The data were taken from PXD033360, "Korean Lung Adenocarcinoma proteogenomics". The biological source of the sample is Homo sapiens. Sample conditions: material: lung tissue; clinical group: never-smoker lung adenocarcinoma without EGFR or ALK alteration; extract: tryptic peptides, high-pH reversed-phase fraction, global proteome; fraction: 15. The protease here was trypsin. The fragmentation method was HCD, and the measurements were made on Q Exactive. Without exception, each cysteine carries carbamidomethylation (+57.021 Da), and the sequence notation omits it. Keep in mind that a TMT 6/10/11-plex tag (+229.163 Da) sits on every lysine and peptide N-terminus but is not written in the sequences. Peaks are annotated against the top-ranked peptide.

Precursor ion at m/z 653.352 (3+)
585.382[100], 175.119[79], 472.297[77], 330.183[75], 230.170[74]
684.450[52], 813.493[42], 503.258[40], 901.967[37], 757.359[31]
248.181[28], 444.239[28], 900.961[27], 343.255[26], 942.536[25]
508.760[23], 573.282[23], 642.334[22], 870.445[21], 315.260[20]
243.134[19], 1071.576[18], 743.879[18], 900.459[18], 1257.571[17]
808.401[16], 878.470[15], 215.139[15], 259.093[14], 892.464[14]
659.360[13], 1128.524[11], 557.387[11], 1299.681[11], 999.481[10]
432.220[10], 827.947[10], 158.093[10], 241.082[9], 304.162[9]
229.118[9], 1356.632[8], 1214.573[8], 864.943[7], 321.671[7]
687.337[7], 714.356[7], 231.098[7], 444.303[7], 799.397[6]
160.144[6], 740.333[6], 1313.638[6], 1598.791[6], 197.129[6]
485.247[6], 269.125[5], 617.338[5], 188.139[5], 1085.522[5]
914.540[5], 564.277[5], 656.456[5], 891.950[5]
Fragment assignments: y1-NH3 at 158.093; y1 at 175.119; Q(deam)L-CO internal at 215.139; VE internal at 229.118; whole tag at 230.170; EE-CO internal at 231.098; EE-H2O internal at 241.082; Q(deam)L internal at 243.134; EE internal at 259.093; y2 at 304.162; a1 at 315.260; y5-NH3++ at 321.671; y5++ at 330.183; b1 at 343.255; y3 at 432.220; y7++ at 444.239; a2 at 444.303; b2 at 472.297; y4-H2O at 485.247; y4 at 503.258; y8++ at 508.760; a3 at 557.387; y9-H2O++ at 564.277; y9++ at 573.282; b3 at 585.382; y5-NH3 at 642.334; a4 at 656.456; y5 at 659.360; b4 at 684.450; y11++ at 687.337; y12++ at 743.879; y6-NH3 at 757.359; y13-H2O++ at 799.397; y13++ at 808.401; b5 at 813.493; b12++ at 827.947; y7-NH3 at 870.445; b13++ at 892.464; a6 at 914.540; b6 at 942.536; y8-NH3 at 999.481; b7 at 1071.576; y9-NH3 at 1128.524; y10-NH3 at 1257.571; b9 at 1299.681; y11-NH3 at 1356.632
Proposed peptides:
#1 IQ(deam)LVEEELDRAQER [0.99]
Elemental formula: C80[13C]4H141N22[15N]O30; Monoisotopic mass: 1957.0319 Da; Share of listed intensity explained: 84%; Cleavages seen: 12 of 13; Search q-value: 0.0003; Order not fixed by the main ion series: L8-D9